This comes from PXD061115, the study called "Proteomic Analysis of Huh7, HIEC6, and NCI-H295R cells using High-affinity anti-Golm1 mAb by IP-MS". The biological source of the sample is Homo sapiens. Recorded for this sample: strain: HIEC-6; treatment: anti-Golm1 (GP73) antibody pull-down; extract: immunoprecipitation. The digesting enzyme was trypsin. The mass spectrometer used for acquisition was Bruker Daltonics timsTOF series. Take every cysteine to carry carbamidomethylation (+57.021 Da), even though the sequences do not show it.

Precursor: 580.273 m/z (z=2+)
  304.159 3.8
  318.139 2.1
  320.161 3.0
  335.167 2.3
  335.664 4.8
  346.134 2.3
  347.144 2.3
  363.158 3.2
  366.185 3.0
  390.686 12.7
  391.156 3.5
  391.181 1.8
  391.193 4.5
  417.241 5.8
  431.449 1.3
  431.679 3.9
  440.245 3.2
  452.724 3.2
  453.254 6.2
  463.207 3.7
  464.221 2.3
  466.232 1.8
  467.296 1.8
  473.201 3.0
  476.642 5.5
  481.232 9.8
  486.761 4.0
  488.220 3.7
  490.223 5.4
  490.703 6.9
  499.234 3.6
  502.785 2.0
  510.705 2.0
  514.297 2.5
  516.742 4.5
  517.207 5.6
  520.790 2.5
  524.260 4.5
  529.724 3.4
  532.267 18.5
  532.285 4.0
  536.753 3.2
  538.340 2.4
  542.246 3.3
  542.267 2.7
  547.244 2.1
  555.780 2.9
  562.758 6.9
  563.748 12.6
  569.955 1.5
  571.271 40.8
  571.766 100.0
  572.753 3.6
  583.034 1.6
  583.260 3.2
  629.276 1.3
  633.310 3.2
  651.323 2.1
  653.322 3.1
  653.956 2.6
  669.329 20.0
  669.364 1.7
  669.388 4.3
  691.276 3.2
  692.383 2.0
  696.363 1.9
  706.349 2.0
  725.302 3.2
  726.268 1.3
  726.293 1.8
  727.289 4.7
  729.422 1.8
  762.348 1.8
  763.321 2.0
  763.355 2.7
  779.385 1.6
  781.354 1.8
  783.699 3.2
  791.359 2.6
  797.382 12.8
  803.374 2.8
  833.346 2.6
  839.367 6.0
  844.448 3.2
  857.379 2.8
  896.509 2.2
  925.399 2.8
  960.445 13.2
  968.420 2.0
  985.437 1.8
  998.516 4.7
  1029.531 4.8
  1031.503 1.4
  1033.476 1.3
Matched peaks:
304.159	y2
335.167	y5^2
346.134	b3-NH3
390.686	y6-NH3^2
417.241	y3
532.267	y4
571.271	precursor-H2O^2
571.766	precursor-NH3^2
651.323	y5-H2O
669.329	y5
725.302	b6-H2O
797.382	y6
839.367	b7-NH3
960.445	y7
985.437	b8
Putative peptide: QAYQHDLER
Assignment confidence: confident, 99%
Formula: C49H74N16O17
Cleavages seen: 7 of 8
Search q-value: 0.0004
Source protein: Rho guanine nucleotide exchange factor 18 (ARHGEF18, Q6ZSZ5)
Residues: 1114-1122
Neutral mass: 1158.531 Da
Order taken from the database: Q1-A2